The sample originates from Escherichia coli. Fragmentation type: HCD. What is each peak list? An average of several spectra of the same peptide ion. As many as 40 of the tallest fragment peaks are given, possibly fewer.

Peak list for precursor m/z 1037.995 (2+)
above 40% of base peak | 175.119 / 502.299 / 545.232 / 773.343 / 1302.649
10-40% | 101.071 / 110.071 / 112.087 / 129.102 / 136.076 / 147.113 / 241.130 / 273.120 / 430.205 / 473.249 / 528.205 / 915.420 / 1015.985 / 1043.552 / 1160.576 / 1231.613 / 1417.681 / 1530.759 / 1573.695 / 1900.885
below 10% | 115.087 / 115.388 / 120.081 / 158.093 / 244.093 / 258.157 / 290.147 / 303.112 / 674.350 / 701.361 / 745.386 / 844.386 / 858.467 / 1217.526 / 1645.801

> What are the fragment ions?
175.119: y1
545.232: b5
773.343: b7
502.299: y4
1302.649: y13
430.205: b4
241.130: b2-17
1573.695: b16
1530.759: y15
1160.576: y11
273.120: y2-17
1417.681: y14
528.205: b5-17
1231.613: y12
101.071: immonium Q
1900.885: b19
915.420: b9
1043.552: y10
112.087: immonium R-17
1217.526: b12
158.093: y1-17
244.093: internal AGD
258.157: b2
745.386: y7
674.350: y6
1645.801: y16
303.112: internal C(me)GQ
844.386: b8
858.467: y8
290.147: y2

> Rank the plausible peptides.
1. TRGDDIDAAC(me)GQLAGDVIDR [high]

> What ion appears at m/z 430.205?
The annotation at m/z 430.205 is b4, which stands for the first 4 residues (TRGD), charge 1+.